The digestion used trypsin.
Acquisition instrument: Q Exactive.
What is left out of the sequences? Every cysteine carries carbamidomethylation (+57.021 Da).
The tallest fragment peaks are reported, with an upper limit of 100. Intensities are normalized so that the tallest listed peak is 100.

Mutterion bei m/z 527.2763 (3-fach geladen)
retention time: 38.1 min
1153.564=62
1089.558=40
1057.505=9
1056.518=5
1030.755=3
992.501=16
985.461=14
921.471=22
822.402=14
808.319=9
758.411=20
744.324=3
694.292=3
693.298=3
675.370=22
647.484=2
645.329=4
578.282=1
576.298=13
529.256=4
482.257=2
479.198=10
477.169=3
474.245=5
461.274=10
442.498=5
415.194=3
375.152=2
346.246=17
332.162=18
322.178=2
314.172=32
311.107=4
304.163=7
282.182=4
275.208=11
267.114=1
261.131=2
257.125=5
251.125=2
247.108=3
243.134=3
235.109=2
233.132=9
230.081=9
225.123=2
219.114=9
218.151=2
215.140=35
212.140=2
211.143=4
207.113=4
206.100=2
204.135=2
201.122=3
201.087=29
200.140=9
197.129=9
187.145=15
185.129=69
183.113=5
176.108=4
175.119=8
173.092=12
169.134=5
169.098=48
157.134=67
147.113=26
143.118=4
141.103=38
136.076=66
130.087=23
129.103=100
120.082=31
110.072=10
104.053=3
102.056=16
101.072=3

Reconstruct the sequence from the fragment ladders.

The neutral mass calculated from the precursor m/z 527.2763 and charge 3+ is 1578.807 Da.

y ladder as read from the C-terminus, with water plus a proton (19.018) as the base:
y1 147.113: +128.095 = K
y2 275.208: +128.095 = K
y3 346.246: +71.038 = A
y4 461.274: +115.028 = D
y5 576.298: +115.024 = D
y6 675.370: +99.072 = V
y7 822.402: +147.032 = M(+15.99)
y8 985.461: +163.059 = Y
y10 1153.564: +168.103 = a mass that would fit A + P
Step from the final y ion to the whole peptide (MH+): 426.25 = a stretch of undetermined residues

b series, read from the N-terminus, beginning at a proton (1.007):
b2 185.129: +184.122 = a mass that would fit A + L/I
b3 314.172: +129.043 = E
b 758.411: +444.239 = a stretch of undetermined residues

b 314.172 plus y 1153.564 differs from the neutral mass plus two protons by 113.09 = L/I

Sequence with mass gaps: [184.122 Da]EL[168.103 Da]YM(ox)VDDAKK. L stands for leucine or isoleucine, which have the same mass.

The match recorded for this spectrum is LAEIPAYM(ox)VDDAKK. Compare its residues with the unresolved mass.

LA accounts for the 184.122 gap (calc. 184.121).
PA accounts for the 168.103 gap (calc. 168.090).
The whole peptide comes to 1578.796 Da, against 1578.807 measured.

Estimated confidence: confident
What each peak is: 147.113 (y1+ +K) | 275.208 (y2+ +K) | 346.246 (y3+ +A) | 461.274 (y4+ +D) | 576.298 (y5+ +D) | 675.370 (y6+ +V) | 822.402 (y7+ +M(ox)) | 985.461 (y8+ +Y) | 1056.518 (y9+ +A) | 1153.564 (y10+ +P) | 185.129 (b2+ +LA) | 314.172 (b3+ +E) | 758.411 (b7+) | 129.103 (y1-H2O+) | 130.087 (y1-NH3+) | 921.471 (y8-CH4SO+) | 992.501 (y9-CH4SO+) | 1089.558 (y10-CH4SO+) | 157.134 (a2+) | 141.103 (internal-PA-CO) | 169.098 (internal-PA) | 173.092 (internal-AE-CO) | 200.140 (internal-AK) | 201.087 (internal-AE) | 207.113 (internal-AY-CO) | 211.143 (internal-IP) | 215.140 (internal-EI-CO) | 225.123 (internal-EI-H2O) | 235.109 (internal-AY) | 243.134 (internal-EI) | 282.182 (internal-IPA) | 311.107 (internal-YM(ox)) | 332.162 (internal-PAY) | 477.169 (internal-M(ox)VDD) | 479.198 (internal-PAYM(ox)) | 693.298 (internal-PAYM(ox)VD) | 102.056 (imm(E)) | 104.053 (imm(M)) | 136.076 (imm(Y))